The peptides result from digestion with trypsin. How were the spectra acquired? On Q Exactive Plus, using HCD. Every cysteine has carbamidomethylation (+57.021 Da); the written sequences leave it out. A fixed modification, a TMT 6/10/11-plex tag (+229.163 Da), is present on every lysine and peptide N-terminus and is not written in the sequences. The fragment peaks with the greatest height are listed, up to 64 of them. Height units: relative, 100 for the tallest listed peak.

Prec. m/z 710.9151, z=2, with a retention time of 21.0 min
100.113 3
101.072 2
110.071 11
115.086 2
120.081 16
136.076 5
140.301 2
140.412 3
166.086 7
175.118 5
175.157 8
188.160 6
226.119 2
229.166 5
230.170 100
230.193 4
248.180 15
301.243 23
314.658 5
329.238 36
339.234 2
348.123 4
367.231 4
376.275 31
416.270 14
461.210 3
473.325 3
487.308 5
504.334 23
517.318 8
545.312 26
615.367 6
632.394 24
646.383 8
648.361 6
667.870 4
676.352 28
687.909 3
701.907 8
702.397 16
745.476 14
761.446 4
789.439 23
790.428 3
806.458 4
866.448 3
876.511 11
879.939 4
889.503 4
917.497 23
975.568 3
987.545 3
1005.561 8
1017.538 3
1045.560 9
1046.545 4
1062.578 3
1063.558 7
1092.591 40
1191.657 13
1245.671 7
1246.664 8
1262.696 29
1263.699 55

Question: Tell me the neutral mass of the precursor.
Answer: The value is 1419.816 Da, the product of (m/z − 1.00728) and 2.

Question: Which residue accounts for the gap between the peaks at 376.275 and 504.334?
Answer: The peaks are 128.059 apart, matching glutamine (Q) with residue mass 128.059.

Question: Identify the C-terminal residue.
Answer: K (lysine).

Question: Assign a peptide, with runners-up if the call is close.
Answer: VSEMLQQK (0.99)

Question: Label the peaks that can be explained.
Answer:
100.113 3 n/a
101.072 2 immonium Q
110.071 11 n/a
115.086 2 n/a
120.081 16 n/a
136.076 5 n/a
140.301 2 n/a
140.412 3 n/a
166.086 7 n/a
175.118 5 n/a
175.157 8 n/a
188.160 6 n/a
226.119 2 n/a
229.166 5 n/a
230.170 100 cleaved tag
230.193 4 n/a
248.180 15 n/a
301.243 23 a1
314.658 5 n/a
329.238 36 b1
339.234 2 n/a
348.123 4 internal SEM
367.231 4 n/a
376.275 31 y1
416.270 14 b2
461.210 3 n/a
473.325 3 n/a
487.308 5 y2-NH3
504.334 23 y2
517.318 8 a3
545.312 26 b3
615.367 6 y3-NH3
632.394 24 y3
646.383 8 n/a
648.361 6 a4
667.870 4 n/a
676.352 28 b4
687.909 3 n/a
701.907 8 prec-H2O^2
702.397 16 prec-NH3^2
745.476 14 y4
761.446 4 a5
789.439 23 b5
790.428 3 n/a
806.458 4 n/a
866.448 3 n/a
876.511 11 y5
879.939 4 n/a
889.503 4 a6
917.497 23 b6
975.568 3 n/a
987.545 3 y6-H2O
1005.561 8 y6
1017.538 3 n/a
1045.560 9 b7
1046.545 4 n/a
1062.578 3 n/a
1063.558 7 n/a
1092.591 40 y7
1191.657 13 n/a
1245.671 7 n/a
1246.664 8 n/a
1262.696 29 n/a
1263.699 55 n/a